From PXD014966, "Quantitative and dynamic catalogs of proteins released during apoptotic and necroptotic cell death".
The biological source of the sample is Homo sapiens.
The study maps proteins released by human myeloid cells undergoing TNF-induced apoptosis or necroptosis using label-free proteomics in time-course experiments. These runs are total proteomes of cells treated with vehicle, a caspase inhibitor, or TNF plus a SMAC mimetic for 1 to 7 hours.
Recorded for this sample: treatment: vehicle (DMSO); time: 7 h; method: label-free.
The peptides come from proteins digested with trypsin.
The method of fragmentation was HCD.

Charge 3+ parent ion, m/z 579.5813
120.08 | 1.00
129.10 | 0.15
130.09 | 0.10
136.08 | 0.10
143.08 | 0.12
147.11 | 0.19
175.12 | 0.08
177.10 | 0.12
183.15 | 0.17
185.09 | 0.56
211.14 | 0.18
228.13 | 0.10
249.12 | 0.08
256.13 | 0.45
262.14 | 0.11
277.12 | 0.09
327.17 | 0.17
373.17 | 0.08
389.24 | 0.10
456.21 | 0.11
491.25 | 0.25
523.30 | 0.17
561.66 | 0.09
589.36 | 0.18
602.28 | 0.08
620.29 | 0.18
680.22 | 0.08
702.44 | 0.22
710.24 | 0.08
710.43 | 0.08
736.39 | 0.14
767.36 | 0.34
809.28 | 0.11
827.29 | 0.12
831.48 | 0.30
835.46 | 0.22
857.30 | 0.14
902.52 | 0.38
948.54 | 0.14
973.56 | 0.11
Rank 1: AANSLEAFIFETQDK plus an iron(III) ion in place of three protons (+52.911 Da), site not determined
Chance of being right: 90%
Source protein: Hypoxia up-regulated protein 1 (HYOU1, Q9Y4L1) | Taxon: Homo sapiens | Observed mass: 1735.722 Da
Ion assignments: 120.08 (F immonium), 129.10 (y(1)-H2O), 130.09 (y(1)-NH3), 143.08 (b(2)), 147.11 (y(1)), 262.14 (y(2)), 373.17 (y(3)-NH3), 491.25 (y(4)), 602.28 (y(5)-H2O), 620.29 (y(5)), 710.24 (b(7)), 767.36 (y(6)), 857.30 (b(8))